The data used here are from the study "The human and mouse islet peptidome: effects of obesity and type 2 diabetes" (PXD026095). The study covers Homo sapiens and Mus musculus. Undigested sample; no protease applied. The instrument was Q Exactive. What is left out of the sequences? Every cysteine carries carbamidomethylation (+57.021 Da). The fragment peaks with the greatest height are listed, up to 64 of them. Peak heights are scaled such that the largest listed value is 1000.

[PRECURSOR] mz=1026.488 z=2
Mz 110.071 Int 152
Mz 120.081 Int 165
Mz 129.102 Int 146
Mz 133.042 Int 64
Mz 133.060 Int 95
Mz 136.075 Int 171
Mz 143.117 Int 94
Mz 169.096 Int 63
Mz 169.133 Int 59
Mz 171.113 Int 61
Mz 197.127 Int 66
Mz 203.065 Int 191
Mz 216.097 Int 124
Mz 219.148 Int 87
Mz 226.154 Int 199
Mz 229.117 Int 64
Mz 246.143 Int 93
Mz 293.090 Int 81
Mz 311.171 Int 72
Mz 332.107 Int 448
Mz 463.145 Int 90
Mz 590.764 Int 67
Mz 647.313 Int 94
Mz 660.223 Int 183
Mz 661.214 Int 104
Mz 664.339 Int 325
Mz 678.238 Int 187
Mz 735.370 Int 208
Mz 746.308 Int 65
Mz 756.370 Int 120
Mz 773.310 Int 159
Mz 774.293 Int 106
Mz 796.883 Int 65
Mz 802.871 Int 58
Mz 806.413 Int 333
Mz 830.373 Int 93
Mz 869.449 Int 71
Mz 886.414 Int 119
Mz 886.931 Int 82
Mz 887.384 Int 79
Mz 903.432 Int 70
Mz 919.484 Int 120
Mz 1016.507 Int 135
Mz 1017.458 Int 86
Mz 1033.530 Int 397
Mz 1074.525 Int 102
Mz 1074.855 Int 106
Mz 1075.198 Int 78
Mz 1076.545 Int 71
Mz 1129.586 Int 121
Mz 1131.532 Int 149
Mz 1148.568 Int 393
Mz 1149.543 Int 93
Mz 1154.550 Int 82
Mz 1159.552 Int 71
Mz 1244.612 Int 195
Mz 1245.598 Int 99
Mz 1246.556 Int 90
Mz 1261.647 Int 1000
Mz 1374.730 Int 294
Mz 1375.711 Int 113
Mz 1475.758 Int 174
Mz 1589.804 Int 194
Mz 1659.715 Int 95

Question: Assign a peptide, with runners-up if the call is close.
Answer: SDEMNTILDNLAARDFIN
Confidence in the match: high

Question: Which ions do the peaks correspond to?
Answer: {"120.081": "imm(F)", "133.060": "y1", "203.065": "b2", "216.097": "internal NT", "229.117": "y2-NH3", "246.143": "y2", "332.107": "b3", "463.145": "b4", "647.313": "y5-NH3", "660.223": "b6-H2O", "661.214": "b6-NH3", "664.339": "y5", "678.238": "b6", "735.370": "y6", "773.310": "b7-H2O", "774.293": "b7-NH3", "806.413": "y7", "830.373": "b15 2+", "887.384": "b8-NH3", "919.484": "y8", "1016.507": "y9-NH3", "1017.458": "precursor-H2O 2+", "1033.530": "y9", "1131.532": "y10-NH3", "1148.568": "y10", "1244.612": "y11-NH3", "1246.556": "b11", "1261.647": "y11", "1374.730": "y12", "1475.758": "y13", "1589.804": "y14"}